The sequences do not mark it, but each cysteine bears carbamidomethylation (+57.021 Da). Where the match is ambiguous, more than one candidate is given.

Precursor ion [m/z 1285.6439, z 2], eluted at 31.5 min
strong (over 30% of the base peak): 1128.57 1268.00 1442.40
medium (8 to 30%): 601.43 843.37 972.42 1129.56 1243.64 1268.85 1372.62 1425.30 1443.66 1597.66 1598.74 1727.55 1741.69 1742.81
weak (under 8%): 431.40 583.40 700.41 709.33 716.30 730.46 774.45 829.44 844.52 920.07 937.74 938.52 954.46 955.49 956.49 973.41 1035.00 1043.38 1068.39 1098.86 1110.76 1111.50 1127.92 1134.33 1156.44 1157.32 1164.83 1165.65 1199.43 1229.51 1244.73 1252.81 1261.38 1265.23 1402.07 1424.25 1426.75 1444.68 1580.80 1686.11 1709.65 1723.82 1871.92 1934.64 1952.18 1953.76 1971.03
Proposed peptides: {"IKNENTEGSPQEDGVELEGLKQR": "high"}
Formula: C106H176N32O42
Calculated monoisotopic mass: 2569.2620 Da
Precursor mass error: +4.4 ppm
Share of listed intensity explained: 56%
Order not shown by the fragments: I1-E4, N5-T6, G8-S9, P10-Q11, G14-V15, G19-L20, K21-R23
Explained peaks:
| m/z | ion |
|---|---|
| 431.40 | y3 |
| 583.40 | y5-H2O |
| 601.43 | y5 |
| 700.41 | b6 |
| 730.46 | y6 |
| 829.44 | b7 |
| 843.37 | y7 |
| 844.52 | y7 isotope |
| 954.46 | y8-H2O |
| 956.49 | b9-NH3 |
| 972.42 | y8 |
| 1043.38 | y19++ |
| 1111.50 | y10-NH3 |
| 1128.57 | y10 |
| 1129.56 | y10 isotope |
| 1243.64 | y11 |
| 1244.73 | y11 isotope |
| 1372.62 | y12 |
| 1442.40 | b13 |
| 1597.66 | y14 |
| 1709.65 | b16-H2O |
| 1723.82 | y16-H2O |
| 1727.55 | b16 |
| 1741.69 | y16 |
| 1742.81 | y16 isotope |
| 1953.76 | y18-H2O |

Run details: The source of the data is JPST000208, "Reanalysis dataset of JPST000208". The sample analysed here came from Homo sapiens. Sample details: material: cultured cells; health: colorectal cancer; mixed cell lines: SW480 (non-metastatic) and SW620 (metastatic). Digestion protease: trypsin. The experiment used LTQ Orbitrap Velos as its mass spectrometer. MS2 resolution: low (0.5 m/z tolerance).